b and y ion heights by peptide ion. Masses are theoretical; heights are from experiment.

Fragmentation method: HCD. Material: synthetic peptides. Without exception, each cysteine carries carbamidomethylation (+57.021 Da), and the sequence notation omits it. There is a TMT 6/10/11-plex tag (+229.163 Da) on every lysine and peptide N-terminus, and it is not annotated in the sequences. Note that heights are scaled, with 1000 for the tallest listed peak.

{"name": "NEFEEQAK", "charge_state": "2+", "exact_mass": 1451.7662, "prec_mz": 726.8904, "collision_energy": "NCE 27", "data": {"344.213": [510, "b1"], "376.276": [790, "y1"], "447.313": [500, "y2"], "473.256": [1000, "b2"], "575.371": [570, "y3"], "620.324": [430, "b3"], "704.414": [680, "y4"], "749.367": [700, "b4"], "833.457": [410, "y5"], "878.409": [600, "b5"], "980.525": [760, "y6"], "1006.468": [220, "b6"], "1077.505": [360, "b7"]}}

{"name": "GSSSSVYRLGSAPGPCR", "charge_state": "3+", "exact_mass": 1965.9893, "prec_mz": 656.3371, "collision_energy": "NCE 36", "data": {"175.119": [590, "y1"], "287.192": [40, "b1"], "293.642": [100, "y5++"], "335.150": [20, "y2"], "374.224": [30, "b2"], "432.202": [50, "y3"], "461.256": [20, "b3"], "489.224": [80, "y4"], "527.280": [390, "b8++"], "535.780": [30, "y10++"], "548.288": [80, "b4"], "583.822": [60, "b9++"], "586.277": [440, "y5"], "612.333": [70, "b10++"], "617.311": [140, "y11++"], "635.320": [390, "b5"], "655.849": [1000, "b11++"], "657.314": [120, "y6"], "666.846": [30, "y12++"], "691.367": [570, "b12++"], "710.362": [40, "y13++"], "734.388": [490, "b6"], "739.894": [100, "b13++"], "744.346": [160, "y7"], "753.878": [50, "y14++"], "768.404": [790, "b14++"], "797.394": [50, "y15++"], "801.367": [450, "y8"], "816.931": [30, "b15++"], "840.910": [60, "y16++"], "896.946": [300, "b16++"], "897.452": [350, "b7"], "914.451": [540, "y9"], "1053.553": [130, "b8"], "1381.727": [30, "b12"]}}

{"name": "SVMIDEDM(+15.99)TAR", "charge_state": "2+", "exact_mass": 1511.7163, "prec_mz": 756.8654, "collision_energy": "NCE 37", "data": {"175.119": [633, "y1"], "246.156": [354, "y2"], "317.202": [607, "b1"], "347.204": [177, "y3"], "416.271": [595, "b2"], "494.239": [190, "y4"], "547.311": [772, "b3"], "609.266": [38, "y5"], "660.395": [494, "b4"], "738.309": [101, "y6"], "775.422": [1000, "b5"], "853.336": [25, "y7"], "904.465": [266, "b6"], "966.420": [25, "y8"], "1019.492": [912, "b7"], "1097.460": [38, "y9"], "1166.527": [13, "b8"], "1196.529": [25, "y10"], "1338.612": [25, "b10"]}}

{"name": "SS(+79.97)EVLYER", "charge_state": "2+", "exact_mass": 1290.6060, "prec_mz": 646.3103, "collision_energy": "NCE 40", "data": {"175.119": [1000, "y1"], "304.162": [100, "y2"], "317.202": [190, "b1"], "467.225": [100, "y3"], "580.309": [140, "y4"], "613.243": [40, "b3"], "679.377": [170, "y5"], "712.312": [130, "b4"], "808.420": [100, "y6"], "825.396": [80, "b5"]}}

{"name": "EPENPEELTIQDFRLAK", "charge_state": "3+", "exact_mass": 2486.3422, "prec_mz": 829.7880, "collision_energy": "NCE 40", "data": {"358.753": [30, "y4++"], "359.213": [1000, "b1"], "376.276": [320, "y1"], "432.287": [820, "y5++"], "447.313": [260, "y2"], "456.266": [80, "b2"], "489.800": [20, "y6++"], "553.830": [20, "y7++"], "560.397": [260, "y3"], "585.308": [250, "b3"], "610.372": [30, "y8++"], "660.896": [60, "y9++"], "699.351": [570, "b4"], "716.498": [20, "y4"], "717.438": [70, "y10++"], "781.959": [70, "y11++"], "796.404": [20, "b5"], "863.566": [330, "y5"], "895.006": [210, "y13++"], "925.446": [110, "b6"], "952.028": [70, "y14++"], "978.593": [50, "y6"], "1016.549": [30, "y15++"], "1054.489": [170, "b7"], "1056.544": [50, "b16++"], "1065.076": [140, "y16++"], "1106.652": [90, "y7"], "1219.736": [80, "y8"], "1268.621": [30, "b9"], "1320.784": [110, "y9"], "1433.868": [60, "y10"], "1562.910": [40, "y11"], "1624.790": [20, "b12"], "1691.953": [20, "y12"], "1789.006": [70, "y13"]}}